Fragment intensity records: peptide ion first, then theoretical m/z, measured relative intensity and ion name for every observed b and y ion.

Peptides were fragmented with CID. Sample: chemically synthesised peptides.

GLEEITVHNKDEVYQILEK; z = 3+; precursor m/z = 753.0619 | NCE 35
276.155 39 y2
300.155 47 b3
389.239 94 y3
397.226 37 y6++
429.198 131 b4
440.232 51 b8++
497.254 67 b9++
502.324 87 y4
511.282 29 y8++
542.282 93 b5
561.301 31 b10++
618.815 178 b11++
630.382 226 y5
643.330 102 b6
683.336 247 b12++
689.864 254 y11++
732.870 264 b13++
742.398 137 b7
758.394 86 y12++
793.445 577 y6
807.928 129 y13++
814.402 74 b14++
858.452 999 y14++
878.431 79 b15++
879.457 266 b8
892.514 271 y7
914.994 644 y15++
934.973 211 b16++
979.515 678 y16++
991.515 160 b17++
993.500 110 b9
1021.556 222 y8
1044.036 804 y17++
1056.036 233 b18++
1100.578 29 y18++
1121.595 45 b10
1136.583 215 y9
1236.622 17 b11
1264.678 30 y10
1365.664 9 b12
1378.721 35 y11
1464.733 6 b13
1515.780 6 y12

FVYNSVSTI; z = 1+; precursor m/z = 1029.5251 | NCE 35
320.182 8 y3
410.207 31 b3
419.250 67 y4
506.282 34 y5
524.250 186 b4
611.282 224 b5
620.325 144 y6
710.351 999 b6
783.388 468 y7
797.383 250 b7
882.457 22 y8
898.430 434 b8

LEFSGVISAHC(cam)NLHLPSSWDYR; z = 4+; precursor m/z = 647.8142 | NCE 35
227.108 1 y3++
243.134 45 b2
320.148 1 y4++
338.182 48 y2
387.521 1 y9+++
390.202 6 b3
407.180 1 y6++
425.216 1 y10+++
453.209 2 y3
455.706 17 y7++
463.230 1 y11+++
477.234 4 b4
512.248 6 y8++
516.573 4 y12+++
521.272 1 b10++
522.589 9 b14+++
534.256 2 b5
560.284 24 b15+++
562.260 2 y13+++
580.778 4 y9++
592.635 1 b16+++
601.287 1 b11++
614.950 13 y15+++
621.645 5 b17+++
633.324 5 b6
637.320 2 y10++
639.289 15 y4
658.309 1 b12++
685.667 9 y17+++
694.341 1 y11++
714.851 2 b13++
726.321 4 y5
746.408 5 b7
751.025 14 b20+++
774.357 5 y12++
783.380 999 b14++
805.379 1 b21+++
813.353 2 y6
833.440 1 b8
842.886 6 y13++
888.448 8 b16++
904.477 1 b9
910.405 38 y7
921.921 14 y15++
931.965 12 b17++
1023.489 4 y8
1041.536 1 b10
1056.508 2 y18++
1068.520 1 b19++
1160.548 1 y9
1173.558 1 y20++
1428.694 1 b13

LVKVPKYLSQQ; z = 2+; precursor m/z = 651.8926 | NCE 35
213.160 12 b2
275.135 10 y2
341.255 73 b3
362.167 24 y3
414.771 1 b7++
432.235 9 y7++
440.323 482 b4
471.313 1 b8++
475.251 16 y4
481.769 3 y8++
537.376 41 b5
545.816 418 y9++
578.858 76 b10++
595.351 35 y10++
638.314 30 y5
665.471 7 b6
766.409 17 y6
828.534 27 b7
863.462 999 y7
941.618 78 b8
962.531 256 y8
1028.650 40 b9
1090.625 65 y9
1156.709 76 b10
1189.694 1 y10